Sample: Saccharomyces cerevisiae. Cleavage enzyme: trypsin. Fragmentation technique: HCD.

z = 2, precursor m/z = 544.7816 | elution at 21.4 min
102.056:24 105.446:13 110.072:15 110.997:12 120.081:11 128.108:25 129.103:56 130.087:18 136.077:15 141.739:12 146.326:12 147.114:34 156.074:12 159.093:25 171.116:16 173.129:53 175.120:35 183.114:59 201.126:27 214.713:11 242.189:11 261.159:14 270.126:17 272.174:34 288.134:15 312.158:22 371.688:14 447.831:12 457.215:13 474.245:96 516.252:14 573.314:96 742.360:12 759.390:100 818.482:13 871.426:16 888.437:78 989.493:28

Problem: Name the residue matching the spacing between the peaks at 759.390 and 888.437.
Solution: The gap is 129.047, which matches glutamate (E), residue mass 129.043.

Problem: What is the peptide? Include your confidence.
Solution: VTEWVANNR, 99%

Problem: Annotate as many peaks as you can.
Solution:
- y6, 759.390
- y5, 573.314
- y4, 474.245
- y7, 888.437
- b2-H2O, 183.114
- a2, 173.129
- y1, 175.120
- y8, 989.493
- b2, 201.126
- imm. W, 159.093
- imm. E, 102.056
- b3-H2O, 312.158
- VA internal, 171.116
- y7-NH3, 871.426
- y6-NH3(2+), 371.688
- b4, 516.252
- y4-NH3, 457.215
- y6-NH3, 742.360